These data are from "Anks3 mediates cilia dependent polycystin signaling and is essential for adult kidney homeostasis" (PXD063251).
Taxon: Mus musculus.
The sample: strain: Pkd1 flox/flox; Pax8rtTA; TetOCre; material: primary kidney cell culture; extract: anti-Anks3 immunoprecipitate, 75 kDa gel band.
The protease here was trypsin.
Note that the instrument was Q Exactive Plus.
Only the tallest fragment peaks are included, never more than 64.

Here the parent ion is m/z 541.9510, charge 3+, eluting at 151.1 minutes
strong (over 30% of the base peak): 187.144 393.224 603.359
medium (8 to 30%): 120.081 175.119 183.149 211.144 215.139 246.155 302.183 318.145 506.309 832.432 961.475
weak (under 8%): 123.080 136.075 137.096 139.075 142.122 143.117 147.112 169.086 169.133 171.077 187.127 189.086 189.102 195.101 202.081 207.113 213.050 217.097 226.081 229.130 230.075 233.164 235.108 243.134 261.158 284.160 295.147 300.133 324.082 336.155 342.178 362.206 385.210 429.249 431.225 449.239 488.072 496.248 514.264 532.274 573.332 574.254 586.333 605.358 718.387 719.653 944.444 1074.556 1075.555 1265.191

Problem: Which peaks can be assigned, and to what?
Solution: immonium F 120.081, internal-ST-H2O 171.077, y(1) 175.119, internal-PL-CO 183.149, a(2) 187.144, internal-ST 189.086, internal-ND-CO 202.081, internal-FS-CO 207.113, internal-PL 211.144, b(2) 215.139, internal-FS-H2O 217.097, y(2)-NH3 229.130, internal-ND 230.075, internal-IF-CO 233.164, internal-FS 235.108, internal-LE 243.134, y(2) 246.155, internal-IF 261.158, y(5)^2+ 302.183, internal-FST-H2O 318.145, internal-FST 336.155, b(3) 362.206, y(3) 393.224, internal-PLFA 429.249, b(4)-H2O 431.225, b(4) 449.239, y(4) 506.309, b(5)-H2O 532.274, y(5)-NH3 586.333, y(5) 603.359, y(6) 718.387, y(7) 832.432, y(8)-NH3 944.444, y(8) 961.475, y(9) 1074.556, y(9) 13C 1075.555

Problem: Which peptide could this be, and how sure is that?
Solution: TIFSTLENDPLFAR
Certainty: 99%

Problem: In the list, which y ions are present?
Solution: y1, y2, y3, y4, y5, y6, y7, y8 and y9.

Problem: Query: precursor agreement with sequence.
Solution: A theoretical m/z of 541.9508 puts the error at +0.5 ppm.

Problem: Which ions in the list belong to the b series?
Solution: b2, b3 and b4.